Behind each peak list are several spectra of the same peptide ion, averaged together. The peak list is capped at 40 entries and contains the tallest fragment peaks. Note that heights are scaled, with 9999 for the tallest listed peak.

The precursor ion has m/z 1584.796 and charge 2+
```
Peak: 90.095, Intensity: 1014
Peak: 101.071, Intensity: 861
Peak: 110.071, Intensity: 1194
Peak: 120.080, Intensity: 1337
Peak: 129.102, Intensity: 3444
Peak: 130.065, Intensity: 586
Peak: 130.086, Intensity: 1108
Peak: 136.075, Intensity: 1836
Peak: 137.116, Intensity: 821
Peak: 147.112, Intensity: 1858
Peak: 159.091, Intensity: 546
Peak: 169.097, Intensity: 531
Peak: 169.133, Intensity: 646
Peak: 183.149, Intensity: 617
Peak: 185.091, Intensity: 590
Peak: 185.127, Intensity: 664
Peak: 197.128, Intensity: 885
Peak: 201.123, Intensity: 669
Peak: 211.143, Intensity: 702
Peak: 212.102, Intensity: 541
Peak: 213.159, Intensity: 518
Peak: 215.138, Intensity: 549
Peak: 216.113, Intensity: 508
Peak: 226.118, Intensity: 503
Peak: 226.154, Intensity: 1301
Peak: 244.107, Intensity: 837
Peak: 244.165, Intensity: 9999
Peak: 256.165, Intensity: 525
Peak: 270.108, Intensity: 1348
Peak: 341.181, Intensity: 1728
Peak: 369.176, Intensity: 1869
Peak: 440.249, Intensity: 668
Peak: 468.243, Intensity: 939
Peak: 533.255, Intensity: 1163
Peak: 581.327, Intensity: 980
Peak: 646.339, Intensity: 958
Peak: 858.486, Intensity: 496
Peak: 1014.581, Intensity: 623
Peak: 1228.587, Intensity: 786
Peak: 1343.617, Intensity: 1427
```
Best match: GWTPVSESRLDDWLTQAPDGVVLLSSDPK, 90%
From protein: Hydrogenase-1 operon protein HyaE (hyaE, P19931)
Species: Escherichia coli
Residues the ladder does not order: G1-W2, T3-D11, W13-D19, G20-V21, V22-L23, S25-D27
Annotated peaks: 244.165 y2 | 129.102 y1-H2O | 369.176 int PDGV | 147.112 y1 | 341.181 y3-H2O | 1343.617 b12 | 270.108 int PDG | 226.154 y2-H2O | 533.255 y5 | 130.086 y1-NH3 | 581.327 int PDGVVL | 646.339 y6 | 468.243 int PDGVV | 197.128 int PV | 101.071 imm. Q | 244.107 b2 | 1228.587 b11 | 201.123 int LS | 169.133 int PV-CO | 1014.581 y10 | 215.138 int LT | 159.091 imm. W | 169.097 int AP | 256.165 int GVV | 213.159 int VL | 216.113 a2 | 858.486 y8

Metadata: Sample: Escherichia coli. Fragmentation = HCD.